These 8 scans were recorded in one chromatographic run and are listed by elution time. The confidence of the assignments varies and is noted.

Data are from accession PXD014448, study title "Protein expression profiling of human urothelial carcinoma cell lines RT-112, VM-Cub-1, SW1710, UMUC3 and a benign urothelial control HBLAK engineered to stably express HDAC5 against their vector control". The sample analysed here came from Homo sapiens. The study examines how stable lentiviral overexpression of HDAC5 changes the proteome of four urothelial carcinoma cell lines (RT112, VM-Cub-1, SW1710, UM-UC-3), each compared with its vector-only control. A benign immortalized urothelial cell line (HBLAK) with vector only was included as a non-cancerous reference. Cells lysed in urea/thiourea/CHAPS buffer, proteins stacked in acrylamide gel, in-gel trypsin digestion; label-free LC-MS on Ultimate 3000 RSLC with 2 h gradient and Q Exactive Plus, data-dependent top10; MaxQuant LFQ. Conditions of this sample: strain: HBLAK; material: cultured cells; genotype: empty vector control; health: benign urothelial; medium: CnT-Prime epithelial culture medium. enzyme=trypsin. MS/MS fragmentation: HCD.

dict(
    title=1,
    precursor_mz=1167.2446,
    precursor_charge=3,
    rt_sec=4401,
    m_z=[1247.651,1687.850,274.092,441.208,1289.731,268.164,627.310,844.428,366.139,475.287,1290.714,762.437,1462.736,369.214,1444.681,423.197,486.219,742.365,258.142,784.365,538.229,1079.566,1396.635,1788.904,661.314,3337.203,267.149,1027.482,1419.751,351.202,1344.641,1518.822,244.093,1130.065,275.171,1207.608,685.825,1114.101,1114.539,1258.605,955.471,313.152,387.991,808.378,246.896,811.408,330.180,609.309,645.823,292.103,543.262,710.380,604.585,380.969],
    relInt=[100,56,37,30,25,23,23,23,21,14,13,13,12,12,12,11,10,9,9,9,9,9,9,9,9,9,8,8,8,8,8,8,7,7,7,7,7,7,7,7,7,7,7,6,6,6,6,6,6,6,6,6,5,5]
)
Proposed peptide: FFNEVFKDSTQTPAVTPQSQPATTDSTVTVQK
Certainty: high
Bond coverage: 13 of 31; Residues the ladder does not order: F1-E4, V5-F6, K7-D8, S9-T12, P13-V15, S19-Q20, P21-A22, T23-D25, S26-V28, T29-V30, Q31-K32
What each peak is:
  1247.65 y(12)
  1687.85 y(16)
  441.21 int. PQSQ
  268.16 int. PAV
  844.43 y(16)++
  475.29 y(4)
  762.44 y(7)
  1462.74 y(14)
  369.21 int. TPAV
  1444.68 b(12)
  486.22 int. PATTD
  258.14 y(2)-NH3
  784.37 b(6)
  538.23 b(4)
  1079.57 y(10)
  1788.90 y(17)
  267.15 a(2)
  1027.48 b(8)
  244.09 int. NE
  275.17 y(2)
  955.47 b(17)++
  313.15 int. PQS

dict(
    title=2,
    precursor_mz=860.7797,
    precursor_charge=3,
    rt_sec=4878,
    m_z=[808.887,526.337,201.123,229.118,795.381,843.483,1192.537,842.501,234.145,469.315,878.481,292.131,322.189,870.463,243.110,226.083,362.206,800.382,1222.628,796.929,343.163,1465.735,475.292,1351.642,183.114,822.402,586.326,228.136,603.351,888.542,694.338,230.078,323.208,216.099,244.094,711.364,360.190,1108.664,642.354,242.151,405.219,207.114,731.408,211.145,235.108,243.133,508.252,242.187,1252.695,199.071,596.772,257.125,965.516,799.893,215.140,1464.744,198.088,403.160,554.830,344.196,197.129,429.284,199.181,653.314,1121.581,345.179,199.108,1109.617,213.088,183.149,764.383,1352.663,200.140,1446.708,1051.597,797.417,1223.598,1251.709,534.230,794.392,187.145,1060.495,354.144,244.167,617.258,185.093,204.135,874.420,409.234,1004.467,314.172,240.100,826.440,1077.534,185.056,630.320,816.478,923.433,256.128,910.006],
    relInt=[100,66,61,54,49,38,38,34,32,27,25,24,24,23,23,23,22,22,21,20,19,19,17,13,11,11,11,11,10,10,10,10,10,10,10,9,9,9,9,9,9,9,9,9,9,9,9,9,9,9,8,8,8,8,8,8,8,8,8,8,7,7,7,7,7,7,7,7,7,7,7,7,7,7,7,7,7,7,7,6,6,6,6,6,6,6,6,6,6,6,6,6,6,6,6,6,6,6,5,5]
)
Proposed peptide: VENQYQLLKLETNEFQQLQSK
Certainty: very high
Bond coverage: 14 of 20; Residues the ladder does not order: V1-E2, Q4-Q6, N13-E14, S20-K21
What each peak is:
  201.12 a(2)
  229.12 b(2)
  234.15 y(2)
  878.48 y(7)
  362.21 y(3)
  1222.63 y(10)
  796.93 y(13)++
  343.16 b(3)
  475.29 y(4)
  1351.64 y(11)
  586.33 y(5)-NH3
  603.35 y(5)
  405.22 int. YQL
  731.41 y(6)
  965.52 y(16)-NH3++
  1464.74 y(12)
  344.20 y(3)-H2O
  1121.58 y(9)
  345.18 y(3)-NH3
  617.26 b(5)-NH3
  910.01 y(15)++

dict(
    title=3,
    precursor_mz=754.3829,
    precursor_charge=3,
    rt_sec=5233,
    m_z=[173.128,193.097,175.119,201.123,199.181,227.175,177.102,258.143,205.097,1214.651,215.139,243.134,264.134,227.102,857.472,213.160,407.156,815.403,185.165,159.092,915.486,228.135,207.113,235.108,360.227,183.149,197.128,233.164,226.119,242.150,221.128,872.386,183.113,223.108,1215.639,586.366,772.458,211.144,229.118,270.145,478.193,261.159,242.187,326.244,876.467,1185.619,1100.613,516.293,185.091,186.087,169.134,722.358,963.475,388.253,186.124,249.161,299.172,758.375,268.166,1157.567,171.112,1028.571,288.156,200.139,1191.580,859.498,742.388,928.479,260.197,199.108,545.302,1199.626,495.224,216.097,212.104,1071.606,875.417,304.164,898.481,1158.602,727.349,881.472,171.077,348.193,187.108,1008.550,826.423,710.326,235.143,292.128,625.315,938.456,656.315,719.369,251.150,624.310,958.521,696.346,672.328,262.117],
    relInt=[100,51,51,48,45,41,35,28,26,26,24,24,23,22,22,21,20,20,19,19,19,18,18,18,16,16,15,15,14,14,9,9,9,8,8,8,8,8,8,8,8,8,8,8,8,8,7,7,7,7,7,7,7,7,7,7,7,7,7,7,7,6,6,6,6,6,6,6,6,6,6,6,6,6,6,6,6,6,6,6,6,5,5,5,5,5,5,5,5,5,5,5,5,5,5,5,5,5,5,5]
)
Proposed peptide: unknown

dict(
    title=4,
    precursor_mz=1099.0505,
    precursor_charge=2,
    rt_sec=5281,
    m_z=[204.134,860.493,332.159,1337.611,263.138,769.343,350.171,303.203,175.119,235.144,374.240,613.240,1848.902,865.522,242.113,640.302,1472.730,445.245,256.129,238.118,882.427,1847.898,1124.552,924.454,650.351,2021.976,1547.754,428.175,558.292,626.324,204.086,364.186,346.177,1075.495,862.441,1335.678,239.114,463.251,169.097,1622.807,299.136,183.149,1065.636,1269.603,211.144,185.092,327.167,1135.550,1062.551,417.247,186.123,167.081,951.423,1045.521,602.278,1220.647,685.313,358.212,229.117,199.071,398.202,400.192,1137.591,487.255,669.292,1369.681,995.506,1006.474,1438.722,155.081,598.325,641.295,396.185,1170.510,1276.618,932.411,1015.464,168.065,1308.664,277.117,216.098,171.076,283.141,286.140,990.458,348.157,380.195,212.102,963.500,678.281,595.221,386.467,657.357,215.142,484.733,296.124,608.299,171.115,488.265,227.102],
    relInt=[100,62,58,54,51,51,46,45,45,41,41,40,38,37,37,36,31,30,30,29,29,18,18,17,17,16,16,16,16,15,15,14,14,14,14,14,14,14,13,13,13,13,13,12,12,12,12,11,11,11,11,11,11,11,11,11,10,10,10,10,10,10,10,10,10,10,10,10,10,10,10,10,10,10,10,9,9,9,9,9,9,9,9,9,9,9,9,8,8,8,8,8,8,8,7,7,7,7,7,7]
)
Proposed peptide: VYSIYVHTVC[Carbamidomethyl]DPLFEAVGK
Certainty: very high
Bond coverage: 14 of 18; Residues the ladder does not order: V1-Y2, P12-L13, F14-E15, G18-K19
What each peak is:
  204.13 y(2)
  860.49 y(8)
  332.16 b(3)-H2O
  1337.61 b(11)
  263.14 b(2)
  350.17 b(3)
  303.20 y(3)
  235.14 a(2)
  374.24 y(4)
  1472.73 y(13)
  445.25 b(4)-H2O
  924.45 y(16)++
  650.35 y(6)
  1547.75 b(13)
  558.29 int. PLFEA
  626.32 b(5)
  364.19 int. YSI
  346.18 int. YSI-H2O
  862.44 b(7)
  1335.68 y(12)
  463.25 b(4)
  1135.55 y(10)
  1062.55 b(9)
  186.12 y(2)-H2O
  358.21 int. PLF
  487.26 int. PLFE
  598.33 a(5)
  348.16 int. FEA
  963.50 b(8)
  657.36 int. PLFEAV
  608.30 b(5)-H2O
  488.27 y(9)++

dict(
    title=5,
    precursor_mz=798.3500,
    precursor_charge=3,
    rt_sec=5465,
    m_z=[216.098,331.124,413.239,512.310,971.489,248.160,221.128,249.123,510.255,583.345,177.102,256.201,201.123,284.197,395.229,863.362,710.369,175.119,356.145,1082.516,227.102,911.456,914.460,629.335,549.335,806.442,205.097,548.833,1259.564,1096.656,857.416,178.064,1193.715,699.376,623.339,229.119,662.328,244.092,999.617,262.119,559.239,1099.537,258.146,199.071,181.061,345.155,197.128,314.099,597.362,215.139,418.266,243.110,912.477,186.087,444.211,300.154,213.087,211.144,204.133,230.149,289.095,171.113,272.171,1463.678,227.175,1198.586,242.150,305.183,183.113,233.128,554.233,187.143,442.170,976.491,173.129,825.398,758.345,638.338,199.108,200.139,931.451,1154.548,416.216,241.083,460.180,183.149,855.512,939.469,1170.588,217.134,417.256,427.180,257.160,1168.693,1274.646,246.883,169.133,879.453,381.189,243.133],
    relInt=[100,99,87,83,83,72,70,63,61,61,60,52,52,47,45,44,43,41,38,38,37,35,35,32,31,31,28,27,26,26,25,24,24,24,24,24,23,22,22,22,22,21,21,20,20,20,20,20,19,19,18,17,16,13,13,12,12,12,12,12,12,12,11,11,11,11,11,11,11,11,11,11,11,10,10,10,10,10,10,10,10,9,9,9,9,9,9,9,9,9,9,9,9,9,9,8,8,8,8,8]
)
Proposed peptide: SQDIDADGQGFC[Carbamidomethyl]QGGFSIDFTK
Certainty: very high
Bond coverage: 14 of 21; Residues the ladder does not order: S1-Q2, A6-Q9, G10-F11, G15-F16, T21-K22
What each peak is:
  216.10 b(2)
  331.12 b(3)
  971.49 y(9)
  248.16 y(2)
  510.26 y(4)
  395.23 y(3)
  710.37 y(6)
  1082.52 y(10)-NH3
  914.46 y(8)
  1259.56 y(11)
  623.34 y(5)
  244.09 int. ADG
  262.12 int. GGF
  559.24 b(5)
  1099.54 y(10)
  199.07 b(2)-NH3
  314.10 b(3)-NH3
  243.11 int. GQG
  444.21 b(4)
  300.15 int. IDA
  230.15 y(2)-H2O
  1463.68 y(13)
  416.22 a(4)
  427.18 b(4)-NH3

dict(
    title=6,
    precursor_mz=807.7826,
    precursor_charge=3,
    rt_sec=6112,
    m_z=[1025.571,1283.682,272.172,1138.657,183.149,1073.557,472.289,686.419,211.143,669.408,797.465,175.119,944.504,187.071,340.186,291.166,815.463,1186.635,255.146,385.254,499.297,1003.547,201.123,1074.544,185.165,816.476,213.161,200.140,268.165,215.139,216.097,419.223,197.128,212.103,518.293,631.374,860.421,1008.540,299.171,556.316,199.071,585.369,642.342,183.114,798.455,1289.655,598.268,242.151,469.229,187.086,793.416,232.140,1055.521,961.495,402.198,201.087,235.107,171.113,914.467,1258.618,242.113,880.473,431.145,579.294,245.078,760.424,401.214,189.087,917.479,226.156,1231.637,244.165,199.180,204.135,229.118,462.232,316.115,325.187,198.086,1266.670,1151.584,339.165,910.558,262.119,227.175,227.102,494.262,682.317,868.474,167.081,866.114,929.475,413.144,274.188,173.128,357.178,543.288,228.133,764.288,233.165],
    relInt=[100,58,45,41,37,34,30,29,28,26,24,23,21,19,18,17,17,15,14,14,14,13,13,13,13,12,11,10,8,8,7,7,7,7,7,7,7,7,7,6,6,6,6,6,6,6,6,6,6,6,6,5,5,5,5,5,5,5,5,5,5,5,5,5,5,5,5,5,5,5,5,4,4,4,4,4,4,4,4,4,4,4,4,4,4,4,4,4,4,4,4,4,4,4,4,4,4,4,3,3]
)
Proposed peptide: RTLQGLQLDLPLEEETLSLPR
Certainty: very high
Bond coverage: 17 of 20; Residues the ladder does not order: R1-Q4
What each peak is:
  1025.57 b(9)
  1283.68 y(11)
  272.17 y(2)
  1138.66 b(10)
  183.15 int. LP-CO
  1073.56 y(9)
  472.29 y(4)
  686.42 y(6)
  211.14 int. LP
  669.41 b(6)
  797.47 b(7)
  175.12 y(1)
  944.50 y(8)
  340.19 int. PLE
  815.46 y(7)
  1186.64 y(10)
  255.15 y(2)-NH3
  385.25 y(3)
  499.30 b(4)
  201.12 int. LS
  215.14 int. TL
  197.13 int. TL-H2O
  1008.54 b(9)-NH3
  299.17 int. LQG
  556.32 b(5)
  585.37 y(5)
  642.34 y(11)++
  183.11 int. LS-H2O
  598.27 int. PLEEE
  242.15 int. LQ
  469.23 int. PLEE
  1055.52 y(9)-H2O
  171.11 int. GL
  229.12 int. LD
  1266.67 y(11)-NH3
  910.56 b(8)
  868.47 b(15)++
  173.13 int. LS-CO
  357.18 int. QLD
  228.13 y(4)-NH3++

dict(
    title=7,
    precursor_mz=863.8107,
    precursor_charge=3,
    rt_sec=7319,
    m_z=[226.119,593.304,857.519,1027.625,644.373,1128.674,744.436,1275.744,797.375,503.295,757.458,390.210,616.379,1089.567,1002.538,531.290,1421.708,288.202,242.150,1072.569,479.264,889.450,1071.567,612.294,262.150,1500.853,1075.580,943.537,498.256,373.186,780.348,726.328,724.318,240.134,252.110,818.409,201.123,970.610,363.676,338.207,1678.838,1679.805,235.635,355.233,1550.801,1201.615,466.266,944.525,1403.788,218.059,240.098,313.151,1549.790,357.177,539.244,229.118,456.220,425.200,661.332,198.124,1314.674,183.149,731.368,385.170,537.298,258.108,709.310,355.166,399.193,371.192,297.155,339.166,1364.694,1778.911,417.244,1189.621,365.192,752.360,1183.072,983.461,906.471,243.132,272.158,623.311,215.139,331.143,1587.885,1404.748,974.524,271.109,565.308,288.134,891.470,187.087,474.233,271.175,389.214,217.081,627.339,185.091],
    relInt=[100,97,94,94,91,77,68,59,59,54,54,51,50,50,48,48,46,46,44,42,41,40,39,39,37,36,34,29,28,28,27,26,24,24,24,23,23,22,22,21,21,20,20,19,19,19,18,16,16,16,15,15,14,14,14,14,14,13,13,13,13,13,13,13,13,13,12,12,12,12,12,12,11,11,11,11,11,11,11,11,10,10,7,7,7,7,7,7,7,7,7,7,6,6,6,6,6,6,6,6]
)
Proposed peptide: DIIHNPQALSPQFTGILQLLQSR
Certainty: very high
Bond coverage: 18 of 22; Residues the ladder does not order: D1-I2, I3-H4, P6-Q7, S22-R23
What each peak is:
  226.12 int. PQ
  593.30 b(5)
  857.52 y(7)
  1027.63 y(9)
  1128.67 y(10)
  744.44 y(6)
  1275.74 y(11)
  503.30 y(4)
  390.21 y(3)
  616.38 y(5)
  1089.57 b(10)
  1002.54 b(9)
  242.15 int. LQ
  1072.57 b(10)-H2O isotope
  479.26 b(4)
  889.45 b(8)
  1071.57 b(10)-H2O
  262.15 y(2)
  1500.85 y(13)
  373.19 y(3)-NH3
  240.13 b(4)++
  252.11 int. HN
  818.41 b(7)
  201.12 a(2)
  970.61 y(8)
  355.23 int. ILQ
  1403.79 y(12)
  313.15 int. SPQ
  229.12 b(2)
  198.12 int. PQ-CO
  1314.67 b(12)
  297.16 b(5)++
  365.19 int. IHN
  1587.89 y(14)
  565.31 a(5)
  474.23 int. PQFT
  185.09 int. SP

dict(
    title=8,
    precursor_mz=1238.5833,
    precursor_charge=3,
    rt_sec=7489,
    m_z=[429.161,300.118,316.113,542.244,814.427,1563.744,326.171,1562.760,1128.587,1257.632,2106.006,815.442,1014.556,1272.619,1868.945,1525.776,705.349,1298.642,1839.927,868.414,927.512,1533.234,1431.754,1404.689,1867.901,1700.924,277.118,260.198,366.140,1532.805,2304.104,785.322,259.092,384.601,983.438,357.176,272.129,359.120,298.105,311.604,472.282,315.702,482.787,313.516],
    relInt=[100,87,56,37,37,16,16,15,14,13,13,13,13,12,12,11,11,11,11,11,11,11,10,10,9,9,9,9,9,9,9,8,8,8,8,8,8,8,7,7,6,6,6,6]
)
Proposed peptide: no peptide assigned